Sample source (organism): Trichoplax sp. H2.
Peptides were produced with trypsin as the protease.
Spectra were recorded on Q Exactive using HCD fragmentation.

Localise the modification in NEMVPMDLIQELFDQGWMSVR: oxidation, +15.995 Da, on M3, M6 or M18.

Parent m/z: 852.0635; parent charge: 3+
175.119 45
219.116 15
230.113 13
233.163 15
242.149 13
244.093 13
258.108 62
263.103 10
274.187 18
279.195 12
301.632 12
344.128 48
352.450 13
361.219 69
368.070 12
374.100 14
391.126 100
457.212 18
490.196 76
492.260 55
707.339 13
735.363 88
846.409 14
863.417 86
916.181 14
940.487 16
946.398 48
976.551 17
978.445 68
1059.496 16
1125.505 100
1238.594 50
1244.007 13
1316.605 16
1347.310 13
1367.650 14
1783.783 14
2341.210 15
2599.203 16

The modification must be on M3, not on M6, to fit b(3) at 391.126 and b(4) at 490.196. M3, not M18, is consistent with b(3) at 391.126, y(6) at 735.363 and y(9) at 1125.505. The site of modification is M3; the peptide is NEM(ox)VPMDLIQELFDQGWMSVR.

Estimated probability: 0.99
Annotated peaks:
y(1)	175.119
QE-CO internal	230.113
IQ internal	242.149
b(2)	244.093
QE internal	258.108
FD internal	263.103
y(2)	274.187
PMD internal	344.128
y(3)	361.219
b(3)-NH3	374.100
b(3)	391.126
PMDL internal	457.212
b(4)	490.196
y(4)	492.260
y(6)	735.363
y(7)	863.417
b(8)	946.398
y(8)	978.445
b(9)	1059.496
y(9)	1125.505
y(10)	1238.594
y(11)	1367.650